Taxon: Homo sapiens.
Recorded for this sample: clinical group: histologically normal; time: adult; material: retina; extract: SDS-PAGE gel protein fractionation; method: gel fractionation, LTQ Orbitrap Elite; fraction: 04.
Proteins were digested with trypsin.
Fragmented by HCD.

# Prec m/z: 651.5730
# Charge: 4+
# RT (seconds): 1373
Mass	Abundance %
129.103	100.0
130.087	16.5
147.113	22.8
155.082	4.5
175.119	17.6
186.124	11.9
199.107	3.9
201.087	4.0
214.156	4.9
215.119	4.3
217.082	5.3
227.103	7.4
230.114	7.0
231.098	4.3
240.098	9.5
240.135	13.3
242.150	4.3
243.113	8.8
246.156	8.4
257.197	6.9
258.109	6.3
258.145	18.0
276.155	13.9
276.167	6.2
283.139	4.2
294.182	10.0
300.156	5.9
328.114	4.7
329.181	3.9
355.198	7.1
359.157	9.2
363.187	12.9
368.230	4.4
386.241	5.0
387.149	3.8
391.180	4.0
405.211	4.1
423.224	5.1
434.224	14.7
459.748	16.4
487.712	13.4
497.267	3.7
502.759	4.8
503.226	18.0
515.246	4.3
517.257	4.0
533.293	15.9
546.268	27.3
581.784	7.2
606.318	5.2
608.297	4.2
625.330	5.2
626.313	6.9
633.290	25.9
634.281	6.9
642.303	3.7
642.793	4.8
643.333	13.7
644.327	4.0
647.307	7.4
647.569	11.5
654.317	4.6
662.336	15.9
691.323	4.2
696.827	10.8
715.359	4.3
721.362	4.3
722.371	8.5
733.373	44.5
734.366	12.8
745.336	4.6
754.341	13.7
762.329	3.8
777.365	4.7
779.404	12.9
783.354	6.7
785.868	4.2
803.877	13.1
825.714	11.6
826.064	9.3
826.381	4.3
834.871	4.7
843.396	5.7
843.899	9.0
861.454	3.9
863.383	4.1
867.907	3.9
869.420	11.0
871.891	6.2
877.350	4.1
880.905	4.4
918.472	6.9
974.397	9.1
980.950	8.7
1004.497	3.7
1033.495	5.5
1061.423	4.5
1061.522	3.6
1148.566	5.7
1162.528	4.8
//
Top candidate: KKEQEPEKVDTEEDGKAEVASEK - 99%
Modified residues: none
Chemical formula: C108H179N29O45
Precursor error: +0.7 ppm
Backbone bonds with an ion: 16 of 22
From protein: A-kinase anchor protein 12 (AKAP12, Q02952)
Order not fixed by the main ion series: Q4-E5, P6-K8, T11-E12, G15-K16
Peak assignments: 129.103 -> b2++; 733.373 -> y7; 147.113 -> y1; 258.145 -> y2-H2O; 503.226 -> y14+++; 130.087 -> y1-NH3; 459.748 -> y9++; 662.336 -> y6; 533.293 -> y5; 434.224 -> y4; 276.155 -> y2; 754.341 -> y14++; 643.333 -> b5; 803.877 -> y15++; 363.187 -> y3; 186.124 -> internal GK; 696.827 -> y13++; 240.098 -> internal EQ-H2O; 843.899 -> b14++ isotope; 647.307 -> precursor-NH3++++; 227.103 -> internal EP; 581.784 -> y11++; 355.198 -> internal PEK; 230.114 -> internal EQ-CO; 257.197 -> b2; 626.313 -> b5-NH3; 258.109 -> internal EQ; 300.156 -> internal AEV; 843.396 -> b14++; 217.082 -> internal DT; 625.330 -> b5-H2O; 606.318 -> b10++; 386.241 -> b3; 777.365 -> b13-NH3++; 745.336 -> y14-H2O++; 654.317 -> y18+++; 368.230 -> b3-H2O; 515.246 -> internal KEQE; 715.359 -> y7-H2O; 231.098 -> internal TE; 215.119 -> b5+++; 721.362 -> b12++; 863.383 -> b15-NH3++; 201.087 -> internal AE; 517.257 -> y10++; 644.327 -> y6-H2O; 199.107 -> internal EP-CO; 329.181 -> internal KAE; 387.149 -> internal EQE; 497.267 -> b4-NH3